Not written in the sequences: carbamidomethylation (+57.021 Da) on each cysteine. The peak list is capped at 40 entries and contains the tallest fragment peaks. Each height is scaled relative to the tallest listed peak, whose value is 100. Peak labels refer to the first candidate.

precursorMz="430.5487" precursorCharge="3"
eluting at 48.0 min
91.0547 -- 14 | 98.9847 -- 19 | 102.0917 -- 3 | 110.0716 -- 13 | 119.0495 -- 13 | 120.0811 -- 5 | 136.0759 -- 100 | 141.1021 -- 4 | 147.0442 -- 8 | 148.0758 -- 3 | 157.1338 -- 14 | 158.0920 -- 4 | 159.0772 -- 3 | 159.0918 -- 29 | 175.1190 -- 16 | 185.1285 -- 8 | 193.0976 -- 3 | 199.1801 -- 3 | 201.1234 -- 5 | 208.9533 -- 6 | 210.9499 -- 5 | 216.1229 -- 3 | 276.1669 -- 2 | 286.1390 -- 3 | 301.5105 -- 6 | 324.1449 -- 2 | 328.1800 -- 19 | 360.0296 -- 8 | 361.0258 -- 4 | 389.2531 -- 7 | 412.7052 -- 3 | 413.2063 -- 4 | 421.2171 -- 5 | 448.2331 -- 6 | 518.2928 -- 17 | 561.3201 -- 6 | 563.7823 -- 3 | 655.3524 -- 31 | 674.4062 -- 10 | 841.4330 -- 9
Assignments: 110.0716 = H immonium; 136.0759 = Y immonium; 158.0920 = y(1)-NH3; 159.0918 = W immonium; 175.1190 = y(1); 193.0976 = a(2); 276.1669 = y(2); 286.1390 = int GDL; 324.1449 = int WH; 328.1800 = y(5)++; 389.2531 = y(3); 412.7052 = y(6)-NH3++; 421.2171 = y(6)++; 518.2928 = y(4); 563.7823 = y(9)++; 655.3524 = y(5); 841.4330 = y(6)
Candidates:
- YGDLWHELTR [99%]
Elemental formula: C59H84N16O17 | Monoisotopic mass: 1288.6200 Da | Precursor mass error: +3.3 ppm | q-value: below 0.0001 | Measured neutral mass: 1288.624 Da

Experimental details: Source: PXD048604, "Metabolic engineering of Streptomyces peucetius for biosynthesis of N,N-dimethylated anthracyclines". organism=Streptomyces peucetius subsp. caesius. Proteolytic enzyme: trypsin. Run on Q Exactive HF, fragmented with HCD.